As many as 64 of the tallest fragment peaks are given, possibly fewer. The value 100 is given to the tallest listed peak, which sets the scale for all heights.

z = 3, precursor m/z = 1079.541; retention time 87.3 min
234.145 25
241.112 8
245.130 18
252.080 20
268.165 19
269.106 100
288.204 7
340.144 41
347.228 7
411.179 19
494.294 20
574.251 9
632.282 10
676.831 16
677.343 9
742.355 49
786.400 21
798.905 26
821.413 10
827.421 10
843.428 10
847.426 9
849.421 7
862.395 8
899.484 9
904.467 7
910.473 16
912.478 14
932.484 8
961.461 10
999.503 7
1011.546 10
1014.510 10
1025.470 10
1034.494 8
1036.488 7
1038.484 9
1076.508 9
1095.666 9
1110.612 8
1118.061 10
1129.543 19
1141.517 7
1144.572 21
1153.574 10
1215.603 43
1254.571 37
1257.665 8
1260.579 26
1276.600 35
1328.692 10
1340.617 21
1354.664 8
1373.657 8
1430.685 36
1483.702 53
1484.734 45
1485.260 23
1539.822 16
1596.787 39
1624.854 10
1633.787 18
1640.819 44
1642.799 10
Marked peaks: 234.145 -> y2 | 347.228 -> y3 | 494.294 -> y4 | 786.400 -> y6 | 899.484 -> y7 | 1014.510 -> y8 | 1129.543 -> y9 | 1260.579 -> y10 | 1373.657 -> y11 | 1430.685 -> y12 | 1640.819 -> y14 | 1484.734 -> y27(2+) | 269.106 -> b2 | 340.144 -> b3 | 411.179 -> b4 | 574.251 -> b5 | 843.428 -> b7 | 1153.574 -> b11 | 1483.702 -> b14 | 742.355 -> b14(2+) | 1596.787 -> b15 | 798.905 -> b15(2+) | 847.426 -> b16(2+) | 932.484 -> b18(2+) | 241.112 -> a2 | 245.130 -> internal-LM | 268.165 -> internal-PLG
Suggested sequence: MHAAYIRPGGVSQDLPLGLMDDIYEFISK (firm, 99%)
Modifications: none
Molecular formula: C146H226N36O43S2
Theoretical neutral mass: 3235.6046 Da
Bonds covered: 19 of 28
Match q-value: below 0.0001
Protein match: Complex I-49kD (DPMN_058193, A0A9D4C1B5)
Location: 226-254
Organism: Dreissena polymorpha
Neutral mass: 3235.601 Da
Stretches of unproven order: M1-H2, I6-R7, P8-V11, S12-D14, Y24-E25, S28-K29
Probable co-eluting peptide: AALEKGEVNVVSINDPFISLDYMVYM(ox)FR (3+, m/z 1079.54): 632.282 -> y4 | 862.395 -> y6 | 912.478 -> b9 | 1011.546 -> b10 | 1110.612 -> b11

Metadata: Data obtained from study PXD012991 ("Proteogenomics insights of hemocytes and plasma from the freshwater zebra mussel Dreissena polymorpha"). The sample was taken from Dreissena polymorpha. Proteolysis was carried out with trypsin. Run on Q Exactive.